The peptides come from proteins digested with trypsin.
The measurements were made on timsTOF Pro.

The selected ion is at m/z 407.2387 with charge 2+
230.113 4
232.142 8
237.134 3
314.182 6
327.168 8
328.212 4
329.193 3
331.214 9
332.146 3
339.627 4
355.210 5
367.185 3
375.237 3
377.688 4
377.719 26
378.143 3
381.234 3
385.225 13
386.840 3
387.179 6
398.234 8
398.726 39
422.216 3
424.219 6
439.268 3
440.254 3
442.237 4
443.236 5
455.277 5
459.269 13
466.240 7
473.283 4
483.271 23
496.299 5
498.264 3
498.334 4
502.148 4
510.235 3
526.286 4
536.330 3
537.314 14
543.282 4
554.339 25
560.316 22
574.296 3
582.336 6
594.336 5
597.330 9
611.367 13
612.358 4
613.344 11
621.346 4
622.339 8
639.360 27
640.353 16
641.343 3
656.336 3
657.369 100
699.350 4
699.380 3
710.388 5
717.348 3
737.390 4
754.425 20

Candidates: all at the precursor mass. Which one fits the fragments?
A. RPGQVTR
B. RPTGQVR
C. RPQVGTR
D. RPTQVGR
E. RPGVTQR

It is D, RPTQVGR. A count of matched b and y ions gives 5 for A, 6 for B, 4 for C, 10 for D and 4 for E.

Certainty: 99%
Matched peaks: [(230.11, "int TQ"), (232.14, "y2"), (237.13, "b2-17"), (314.18, "y3-17"), (327.17, "int PTQ"), (329.19, "y6^2"), (331.21, "y3"), (355.21, "b3"), (398.23, "precursor-18^2"), (398.73, "precursor-17^2"), (442.24, "y4-17"), (455.28, "a4"), (459.27, "y4"), (466.24, "b4-17"), (483.27, "b4"), (543.28, "y5-17"), (554.34, "a5"), (560.32, "y5"), (582.34, "b5"), (611.37, "a6"), (621.35, "b6-18"), (622.34, "b6-17"), (639.36, "b6"), (640.35, "y6-17"), (657.37, "y6")]